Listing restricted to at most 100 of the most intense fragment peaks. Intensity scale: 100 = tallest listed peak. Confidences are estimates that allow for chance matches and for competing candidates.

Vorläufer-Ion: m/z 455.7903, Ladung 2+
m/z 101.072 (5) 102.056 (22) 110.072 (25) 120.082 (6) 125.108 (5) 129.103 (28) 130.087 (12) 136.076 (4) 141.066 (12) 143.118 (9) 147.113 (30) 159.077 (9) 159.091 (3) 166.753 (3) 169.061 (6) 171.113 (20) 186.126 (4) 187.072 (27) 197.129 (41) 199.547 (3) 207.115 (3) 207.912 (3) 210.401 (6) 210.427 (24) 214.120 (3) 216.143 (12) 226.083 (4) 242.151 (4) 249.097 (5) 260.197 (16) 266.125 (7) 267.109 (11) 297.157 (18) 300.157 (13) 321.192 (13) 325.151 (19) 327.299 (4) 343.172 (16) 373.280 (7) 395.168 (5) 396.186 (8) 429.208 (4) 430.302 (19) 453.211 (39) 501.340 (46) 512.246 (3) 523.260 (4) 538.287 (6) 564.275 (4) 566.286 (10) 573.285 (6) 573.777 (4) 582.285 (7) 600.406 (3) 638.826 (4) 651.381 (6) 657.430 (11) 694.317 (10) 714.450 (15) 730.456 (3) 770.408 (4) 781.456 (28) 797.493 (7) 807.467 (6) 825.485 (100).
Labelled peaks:
  147.11 y1
  260.20 y2
  373.28 y3
  430.30 y4
  501.34 y5
  600.41 y6
  657.43 y7
  714.45 y8
  797.49 y9
  197.13 b2
  651.38 b8
  129.10 y1-H2O
  130.09 y1-NH3
  214.12 int(GGV)
  242.15 int(AGL)
  297.16 int(T[Dehydrated]GGV)
Suggested sequence: LT[Dehydrated]GGVAGLLK, probability 90%
PTMs: dehydration on T2
Molecular formula: C42H75N11O11
Mass error: +1.4 ppm
Intensity explained: 33%
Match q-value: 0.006
Species: Bacillus subtilis
Observed mass: 909.566 Da
Order not fixed by the main ion series: none

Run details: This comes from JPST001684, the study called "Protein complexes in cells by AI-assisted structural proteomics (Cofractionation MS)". Source species: Bacillus subtilis subsp. subtilis str. 168. Recorded for this sample: strain: 168. The protease here was trypsin. The instrument in this experiment was Q Exactive.